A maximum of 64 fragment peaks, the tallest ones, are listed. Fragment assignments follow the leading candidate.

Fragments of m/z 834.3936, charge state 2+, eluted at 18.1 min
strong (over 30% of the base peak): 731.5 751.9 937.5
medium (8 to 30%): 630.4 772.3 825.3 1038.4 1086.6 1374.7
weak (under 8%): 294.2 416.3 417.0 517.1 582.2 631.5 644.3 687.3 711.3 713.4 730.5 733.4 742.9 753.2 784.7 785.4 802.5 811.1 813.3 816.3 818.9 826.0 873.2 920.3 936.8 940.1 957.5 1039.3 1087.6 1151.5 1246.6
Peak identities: 294.2 y2; 582.2 y4; 711.3 y5; 937.5 y7; 1038.4 y8; 416.3 b2; 630.4 b4; 731.5 b5; 957.5 b7; 1086.6 b8; 1246.6 b9; 1374.7 b10; 920.3 y7-NH3; 713.4 b5-H2O; 825.3 prec-H2O++; 631.5 b4 isotope; 1039.3 y8 isotope; 1087.6 b8 isotope
Peptide: [+229.1629]-ADTLTPEEC[+57.0215]QQF
Chance of being right: 99%
Chemical formula: C68[13C]4H111N16[15N]O26S
Calculated monoisotopic mass: 1666.7711 Da
Precursor mass error: +0.9 ppm
Intensity explained: 80%
Cleavages seen: 7 of 11
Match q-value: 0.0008
Protein's organism: Homo sapiens
Stretches of unproven order: A1-D2, T3-L4, P6-E7, Q11-F12

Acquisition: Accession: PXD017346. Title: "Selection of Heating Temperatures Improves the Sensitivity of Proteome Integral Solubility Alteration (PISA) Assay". The sample was prepared from Homo sapiens. Protein digestion was performed with trypsin. Run on Orbitrap Fusion, fragmented with CID. Fragment m/z values are accurate only to about 0.5.